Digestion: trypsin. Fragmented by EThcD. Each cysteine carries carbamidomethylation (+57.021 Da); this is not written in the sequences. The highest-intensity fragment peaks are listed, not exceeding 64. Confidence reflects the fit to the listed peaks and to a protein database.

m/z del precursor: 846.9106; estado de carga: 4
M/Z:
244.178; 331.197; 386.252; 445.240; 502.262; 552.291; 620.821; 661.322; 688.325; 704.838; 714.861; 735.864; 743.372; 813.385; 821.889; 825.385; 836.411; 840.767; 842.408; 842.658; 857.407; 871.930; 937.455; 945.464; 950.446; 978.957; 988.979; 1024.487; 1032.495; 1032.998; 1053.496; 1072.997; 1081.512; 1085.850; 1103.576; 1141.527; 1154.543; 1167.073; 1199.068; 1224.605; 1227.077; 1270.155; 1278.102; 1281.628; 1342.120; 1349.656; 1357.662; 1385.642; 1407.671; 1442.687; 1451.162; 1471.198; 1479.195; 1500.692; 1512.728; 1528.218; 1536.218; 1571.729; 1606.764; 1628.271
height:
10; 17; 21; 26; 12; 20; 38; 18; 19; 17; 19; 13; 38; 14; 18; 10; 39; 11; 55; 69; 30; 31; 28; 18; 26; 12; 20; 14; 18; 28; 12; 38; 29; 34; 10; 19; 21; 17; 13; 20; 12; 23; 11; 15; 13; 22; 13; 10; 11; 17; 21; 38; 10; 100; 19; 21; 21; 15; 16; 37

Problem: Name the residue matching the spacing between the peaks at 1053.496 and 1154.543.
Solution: Delta = 101.047; match: threonine (T) (residue mass 101.048).

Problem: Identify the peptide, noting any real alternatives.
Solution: AIENGADHIDTAISSFAWGTSHPGTESMVAALK (confidence 0.99)

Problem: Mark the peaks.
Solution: 1103.576 [y(11)]; 552.291 [y(11)^2]; 620.821 [y(12)^2 +H]; 714.861 [y(14)^2 +TS]; 743.372 [y(15)^2 +G]; 836.411 [y(16)^2 +W]; 871.930 [y(17)^2 +A]; 945.464 [y(18)^2 +F]; 988.979 [y(19)^2 +S]; 1032.495 [y(20)^2 +S]; 1357.662 [y(26)^2]; 1479.195 [y(29)^2 +GAD]; 1536.218 [y(30)^2 +N]; 244.178 [z(2) +LK]; 386.252 [z(4) +AA]; 1224.605 [z(12)]; 937.455 [z(18)^2]; 1024.487 [z(20)^2 +SS]; 1167.073 [z(23)^2 +TAI]; 1349.656 [z(26)^2 +HID]; 1442.687 [z(28)^2 +AD]; 1471.198 [z(29)^2 +G]; 1528.218 [z(30)^2 +N]; 661.322 [b(13)^2]; 704.838 [b(14)^2 +S]; 821.889 [b(16)^2 +SF]; 857.407 [b(17)^2 +A]; 950.446 [b(18)^2 +W]; 978.957 [b(19)^2 +G]; 1072.997 [b(21)^2 +TS]; 1141.527 [b(22)^2 +H]; 331.197 [c(3) +AIE]; 445.240 [c(4) +N]; 502.262 [c(5) +G]; 688.325 [c(7) +AD]; 825.385 [c(8) +H]; 1053.496 [c(10) +ID]; 1154.543 [c(11) +T]; 1512.728 [c(15)]; 1081.512 [c(21)^2]; 1227.077 [c(24)^2 +HPG]; 1342.120 [c(26)^2 +TE]; 1385.642 [c(27)^2 +S]; 1451.162 [c(28)^2 +M]; 1500.692 [c(29)^2 +V]; 1571.729 [c(31)^2 +AA]; 1628.271 [c(32)^2 +L]; 1085.850 [c(32)^3]; 842.408 [p-18^4]; 842.658 [p-17^4]; 1032.998 [y(20)^2 13C]

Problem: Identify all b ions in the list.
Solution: b13, b14, b16, b17, b18, b19, b21 and b22.

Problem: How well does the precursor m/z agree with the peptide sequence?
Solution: The expected m/z is 846.9096, making the error +1.2 ppm.

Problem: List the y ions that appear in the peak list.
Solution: y11, y12, y14, y15, y16, y17, y18, y19, y20, y26, y29 and y30.